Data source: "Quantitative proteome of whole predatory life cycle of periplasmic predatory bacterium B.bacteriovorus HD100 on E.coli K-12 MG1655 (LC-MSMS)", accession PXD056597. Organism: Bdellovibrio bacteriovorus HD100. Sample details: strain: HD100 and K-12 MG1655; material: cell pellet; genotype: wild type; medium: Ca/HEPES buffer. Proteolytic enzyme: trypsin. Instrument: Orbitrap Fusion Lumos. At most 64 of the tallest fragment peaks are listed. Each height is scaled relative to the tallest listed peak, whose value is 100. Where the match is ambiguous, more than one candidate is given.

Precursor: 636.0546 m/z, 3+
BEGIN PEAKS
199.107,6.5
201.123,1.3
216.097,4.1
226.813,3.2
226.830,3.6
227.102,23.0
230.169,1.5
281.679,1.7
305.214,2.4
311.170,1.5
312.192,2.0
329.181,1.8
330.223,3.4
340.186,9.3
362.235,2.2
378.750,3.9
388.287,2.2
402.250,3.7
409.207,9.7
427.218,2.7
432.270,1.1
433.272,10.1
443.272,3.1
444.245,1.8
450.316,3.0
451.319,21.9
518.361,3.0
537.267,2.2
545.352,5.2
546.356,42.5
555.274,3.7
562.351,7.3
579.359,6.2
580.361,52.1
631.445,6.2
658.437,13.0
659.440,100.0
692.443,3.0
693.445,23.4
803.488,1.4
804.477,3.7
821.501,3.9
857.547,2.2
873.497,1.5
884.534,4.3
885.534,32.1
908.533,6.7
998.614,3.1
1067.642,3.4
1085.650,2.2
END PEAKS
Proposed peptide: [TMTpro]-GALLPELSQIEK[TMTpro]
Certainty: confident
Modifications: a TMTpro tag on the N-terminus and a TMTpro tag on K12; Bonds covered: 10 of 11; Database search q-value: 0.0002; Source protein: NAD-dependent malic enzyme (maeA, Q6MJE4); Taxon: Bdellovibrio bacteriovorus
Fragment ions: internal-PE-CO at 199.107 | internal-LS at 201.123 | internal-SQ at 216.097 | internal-PE at 227.102 | y2-H2O++ at 281.679 | whole tag at 305.214 | internal-LSQ-H2O at 311.170 | internal-LSQ at 329.181 | internal-LPE at 340.186 | b1+ at 362.235 | y4-H2O++ at 402.250 | internal-PELS at 427.218 | b2+ at 433.272 | y1+ at 451.319 | a3+ at 518.361 | b3+ at 546.356 | internal-PELSQ at 555.274 | y2-H2O+ at 562.351 | y2+ at 580.361 | a4+ at 631.445 | b4+ at 659.440 | y3+ at 693.445 | y4-H2O+ at 803.488 | y4-NH3+ at 804.477 | y4+ at 821.501 | b6+ at 885.534 | y5+ at 908.533 | b7+ at 998.614 | b8-H2O+ at 1067.642 | b8+ at 1085.650